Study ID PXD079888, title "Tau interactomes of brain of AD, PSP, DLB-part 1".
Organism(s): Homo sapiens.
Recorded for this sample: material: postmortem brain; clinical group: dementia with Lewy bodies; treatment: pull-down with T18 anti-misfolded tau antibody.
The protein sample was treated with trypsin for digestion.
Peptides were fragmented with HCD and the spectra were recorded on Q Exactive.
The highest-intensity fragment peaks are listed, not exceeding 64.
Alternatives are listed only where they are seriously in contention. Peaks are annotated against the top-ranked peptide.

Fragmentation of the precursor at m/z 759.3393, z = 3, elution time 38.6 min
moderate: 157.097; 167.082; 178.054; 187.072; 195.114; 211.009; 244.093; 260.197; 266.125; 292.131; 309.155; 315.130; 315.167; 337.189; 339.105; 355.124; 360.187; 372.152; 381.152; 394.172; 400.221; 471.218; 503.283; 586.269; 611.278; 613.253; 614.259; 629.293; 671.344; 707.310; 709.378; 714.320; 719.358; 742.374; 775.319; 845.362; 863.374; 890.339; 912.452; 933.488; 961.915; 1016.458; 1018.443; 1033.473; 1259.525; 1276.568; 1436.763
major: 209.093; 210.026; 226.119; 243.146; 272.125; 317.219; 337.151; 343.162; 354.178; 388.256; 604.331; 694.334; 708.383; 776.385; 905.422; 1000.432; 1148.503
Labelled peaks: 187.072 is int(EG), 209.093 is b2-NH3, 226.119 is b2, 244.093 is int(QD), 260.197 is y2, 266.125 is int(HQ), 315.130 is int(QEG), 317.219 is y3, 337.151 is b3-NH3, 354.178 is b3, 360.187 is y7^2+, 372.152 is int(QDQ), 381.152 is int(HQD), 388.256 is y4, 394.172 is b4-NH3, 503.283 is y5, 604.331 is y6, 613.253 is b11-H2O^2+, 614.259 is b6-NH3, 714.320 is b7-H2O, 719.358 is y7, 776.385 is y8, 845.362 is b8-H2O, 863.374 is b8, 905.422 is y9, 961.915 is y18^2+, 1000.432 is b9, 1016.458 is y10-NH3, 1033.473 is y10, 1148.503 is y11, 1276.568 is y12
Peptide candidates:
1. KD(-18.01)QGGYTMHQDQEGDTDAGLK	probable
Molecular formula: C93H142N28O37S; Calculated mass: 2274.9811 Da; Mass error: +6.6 ppm; Intensity explained: 60%; Cleavages seen: 14 of 20; Protein match: Microtubule-associated protein tau (MAPT, P10636); Observed mass: 2274.996 Da; Stretches of unproven order: K1-D2, G4-M8, L20-K21